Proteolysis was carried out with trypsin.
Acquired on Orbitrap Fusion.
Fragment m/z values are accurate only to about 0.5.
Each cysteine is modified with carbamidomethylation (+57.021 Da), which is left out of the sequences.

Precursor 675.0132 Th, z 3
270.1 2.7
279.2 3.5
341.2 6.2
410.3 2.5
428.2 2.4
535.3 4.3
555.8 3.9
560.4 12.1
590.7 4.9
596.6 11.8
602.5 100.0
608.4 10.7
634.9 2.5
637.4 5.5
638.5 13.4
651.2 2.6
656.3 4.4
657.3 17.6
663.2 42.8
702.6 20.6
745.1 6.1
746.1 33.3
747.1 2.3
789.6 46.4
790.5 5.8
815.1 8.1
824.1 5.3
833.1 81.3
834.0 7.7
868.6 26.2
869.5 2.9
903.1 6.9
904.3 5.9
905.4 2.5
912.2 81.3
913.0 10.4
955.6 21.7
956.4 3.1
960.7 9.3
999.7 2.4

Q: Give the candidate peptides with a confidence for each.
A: LSSASSSQRPPNEFPPPPK
Confidence: 99%
Lower-ranked matches: none close

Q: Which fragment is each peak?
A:
270.1: b3-18
428.2: b5-18
535.3: y5
560.4: y10(2+)
608.4: y17(3+)
638.5: y11(2+)
702.6: y12(2+)
745.1: b14(2+)
746.1: y13(2+)
789.6: y14(2+)
833.1: y15(2+)
868.6: y16(2+)
912.2: y17(2+)
955.6: y18(2+)

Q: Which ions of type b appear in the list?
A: b14.

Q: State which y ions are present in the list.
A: y5, y10, y11, y12, y13, y14, y15, y16, y17 and y18.